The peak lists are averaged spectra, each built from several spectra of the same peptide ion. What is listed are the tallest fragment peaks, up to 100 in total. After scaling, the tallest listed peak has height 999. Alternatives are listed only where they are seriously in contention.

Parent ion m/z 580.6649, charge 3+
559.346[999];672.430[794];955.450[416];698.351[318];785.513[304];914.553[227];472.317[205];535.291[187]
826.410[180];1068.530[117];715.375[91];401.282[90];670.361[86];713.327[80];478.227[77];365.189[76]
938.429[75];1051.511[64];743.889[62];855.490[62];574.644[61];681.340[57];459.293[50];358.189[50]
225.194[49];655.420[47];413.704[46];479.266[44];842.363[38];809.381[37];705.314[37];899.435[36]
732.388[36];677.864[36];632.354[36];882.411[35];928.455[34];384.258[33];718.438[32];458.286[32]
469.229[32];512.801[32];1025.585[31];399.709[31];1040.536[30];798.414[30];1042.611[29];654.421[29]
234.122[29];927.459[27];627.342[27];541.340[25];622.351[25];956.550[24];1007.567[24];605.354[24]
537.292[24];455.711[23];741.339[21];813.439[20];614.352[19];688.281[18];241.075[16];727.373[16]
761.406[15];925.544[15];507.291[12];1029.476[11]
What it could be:
1. IHNLGYQELLSALIR, probability 99%
Modifications: none; Molecular formula: C79H130N22O22; Monoisotopic mass: 1738.9730 Da; Explained intensity: 76%
Ion assignments:
y5: 559.346
y6: 672.430
b8: 955.450
b6: 698.351
y7: 785.513
y8: 914.553
y4: 472.317
b5: 535.291
b7: 826.410
b9: 1068.530
y3: 401.282
a6: 670.361
b8++: 478.227
b3: 365.189
b8-NH3: 938.429
b9-NH3: 1051.511
b7++: 413.704
b7-NH3: 809.381
y3-NH3: 384.258
y9-H2O++: 512.801
y9-NH3: 1025.585
a9: 1040.536
a7: 798.414
y9: 1042.611
y6-H2O: 654.421
a8: 927.459
y5-H2O: 541.340
a5: 507.291

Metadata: The sample under study is from Zea mays. The spectra were recorded with CID fragmentation.